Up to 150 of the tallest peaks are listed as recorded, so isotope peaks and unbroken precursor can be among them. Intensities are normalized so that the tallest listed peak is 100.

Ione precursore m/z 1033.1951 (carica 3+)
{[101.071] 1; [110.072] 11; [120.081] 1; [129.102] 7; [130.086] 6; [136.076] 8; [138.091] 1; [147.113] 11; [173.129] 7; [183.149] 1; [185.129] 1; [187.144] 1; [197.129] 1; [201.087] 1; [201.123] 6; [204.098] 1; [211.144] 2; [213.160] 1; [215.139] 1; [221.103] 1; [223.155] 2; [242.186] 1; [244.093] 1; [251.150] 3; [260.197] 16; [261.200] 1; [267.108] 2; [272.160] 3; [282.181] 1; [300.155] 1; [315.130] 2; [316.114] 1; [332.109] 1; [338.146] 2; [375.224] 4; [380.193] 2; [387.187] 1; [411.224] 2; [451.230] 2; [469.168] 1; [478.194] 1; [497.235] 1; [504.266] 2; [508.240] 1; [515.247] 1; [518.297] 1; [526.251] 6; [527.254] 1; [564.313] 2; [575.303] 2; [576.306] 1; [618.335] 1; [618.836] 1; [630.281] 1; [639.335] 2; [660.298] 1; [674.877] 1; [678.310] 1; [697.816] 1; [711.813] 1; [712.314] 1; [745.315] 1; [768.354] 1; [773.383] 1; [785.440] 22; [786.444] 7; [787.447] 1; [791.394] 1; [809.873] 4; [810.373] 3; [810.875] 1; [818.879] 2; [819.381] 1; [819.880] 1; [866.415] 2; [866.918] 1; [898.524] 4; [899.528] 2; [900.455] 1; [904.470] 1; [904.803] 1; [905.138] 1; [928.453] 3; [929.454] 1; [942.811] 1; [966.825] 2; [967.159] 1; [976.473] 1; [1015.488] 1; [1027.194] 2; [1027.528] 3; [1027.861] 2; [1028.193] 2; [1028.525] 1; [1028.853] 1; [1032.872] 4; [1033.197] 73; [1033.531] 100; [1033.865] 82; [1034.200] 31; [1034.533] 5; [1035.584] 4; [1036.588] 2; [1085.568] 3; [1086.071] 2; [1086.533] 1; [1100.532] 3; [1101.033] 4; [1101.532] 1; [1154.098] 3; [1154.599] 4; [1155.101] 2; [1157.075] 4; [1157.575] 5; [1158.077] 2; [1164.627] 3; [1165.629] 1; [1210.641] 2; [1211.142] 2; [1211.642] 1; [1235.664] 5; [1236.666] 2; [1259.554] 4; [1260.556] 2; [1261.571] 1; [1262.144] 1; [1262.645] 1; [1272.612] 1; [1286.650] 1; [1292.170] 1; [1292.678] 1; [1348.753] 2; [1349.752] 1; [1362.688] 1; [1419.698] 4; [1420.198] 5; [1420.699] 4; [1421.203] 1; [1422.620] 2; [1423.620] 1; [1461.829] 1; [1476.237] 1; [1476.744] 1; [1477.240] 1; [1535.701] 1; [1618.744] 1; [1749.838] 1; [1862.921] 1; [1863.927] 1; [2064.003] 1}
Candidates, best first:
1. SLADQYLHSEDYLTLLAEHIPLAEDIK (confidence 99%)
Modified residues: none
Calculated mass: 3096.5655 Da
Backbone bonds with an ion: 23 of 26
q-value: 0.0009
Protein match: ATP-dependent helicase/deoxyribonuclease subunit B (addB, P23477)
Residues whose order the peaks leave open: S1-L2, E10-D11, P21-L22
Explained peaks: {"147.113": "y1+", "260.197": "y2+", "375.224": "y3+", "504.266": "y4+", "575.303": "y5+", "785.440": "y7+", "898.524": "y8+", "1035.584": "y9+", "518.297": "y9++", "1164.627": "y10+", "1235.664": "y11+", "618.335": "y11++", "1348.753": "y12+", "674.877": "y12++", "1461.829": "y13+", "1085.568": "y19++", "1154.098": "y20++", "1210.641": "y21++", "1292.170": "y22++", "942.811": "y24+++", "201.123": "b2+", "272.160": "b3+", "387.187": "b4+", "515.247": "b5+", "678.310": "b6+", "791.394": "b7+", "928.453": "b8+", "1015.488": "b9+", "1259.554": "b11+", "630.281": "b11++", "1422.620": "b12+", "711.813": "b12++", "1535.701": "b13+", "768.354": "b13++", "818.879": "b14++", "1749.838": "b15+", "1862.921": "b16+", "1100.532": "b19++", "1157.075": "b20++", "1262.144": "b22++", "1419.698": "b25++", "1476.237": "b26++", "129.102": "y1-H2O+", "130.086": "y1-NH3+", "242.186": "y2-H2O+", "497.235": "b5-H2O+", "660.298": "b6-H2O+", "773.383": "b7-H2O+", "1618.744": "b14-H2O+", "809.873": "b14-H2O++", "866.415": "b15-H2O++", "173.129": "a2+", "900.455": "a8+", "1027.194": "p-H2O+++", "1033.197": "p+++", "183.149": "IP-CO internal", "185.129": "LA internal", "187.144": "LT-CO internal", "197.129": "LT-H2O internal", "201.087": "AE internal", "211.144": "IP internal", "215.139": "LT internal", "223.155": "LH-CO internal", "244.093": "DQ internal", "251.150": "LH internal", "267.108": "EH internal", "282.181": "PLA internal", "300.155": "LAD internal", "315.130": "ADQ internal", "316.114": "AED internal", "332.109": "SED internal", "338.146": "AEH internal", "380.193": "EHI internal", "411.224": "PLAE internal", "451.230": "LAEH internal", "469.168": "HSED internal", "478.194": "ADQY internal", "526.251": "PLAED internal", "639.335": "PLAEDI internal", "101.071": "immonium Q", "110.072": "immonium H", "136.076": "immonium Y", "261.200": "y2+ iso1", "527.254": "PLAED internal iso1", "576.306": "y5+ iso1", "618.836": "y11++ iso1", "712.314": "b12++ iso1", "786.444": "y7+ iso1", "787.447": "y7+ iso2", "810.373": "b14-H2O++ iso1", "810.875": "b14-H2O++ iso2", "819.381": "b14++ iso1", "819.880": "b14++ iso2", "866.918": "b15-H2O++ iso1", "899.528": "y8+ iso1", "929.454": "b8+ iso1", "1027.528": "p-H2O+++ iso1", "1027.861": "p-H2O+++ iso2", "1028.193": "p-H2O+++ iso3", "1033.531": "p+++ iso1", "1033.865": "p+++ iso2", "1034.200": "p+++ iso3", "1036.588": "y9+ iso1", "1086.071": "y19++ iso1", "1101.033": "b19++ iso1", "1101.532": "b19++ iso2", "1154.599": "y20++ iso1", "1155.101": "y20++ iso2", "1157.575": "b20++ iso1", "1158.077": "b20++ iso2", "1165.629": "y10+ iso1", "1211.142": "y21++ iso1", "1211.642": "y21++ iso2", "1236.666": "y11+ iso1", "1260.556": "b11+ iso1", "1262.645": "b22++ iso1", "1292.678": "y22++ iso1", "1349.752": "y12+ iso1", "1420.198": "b25++ iso1", "1420.699": "b25++ iso2", "1421.203": "b25++ iso3", "1423.620": "b12+ iso1", "1476.744": "b26++ iso1", "1477.240": "b26++ iso2", "1863.927": "b16+ iso1"}

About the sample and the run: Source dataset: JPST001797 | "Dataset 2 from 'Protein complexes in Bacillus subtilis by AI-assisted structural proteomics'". The sample was prepared from Bacillus subtilis subsp. subtilis str. 168. The sample: strain: 168; material: cell debris (insoluble fraction); treatment: in-cell crosslinking with DSSO; fraction: SCX 7, SEC 7. Enzyme: trypsin. The measurements were made on Q Exactive HF.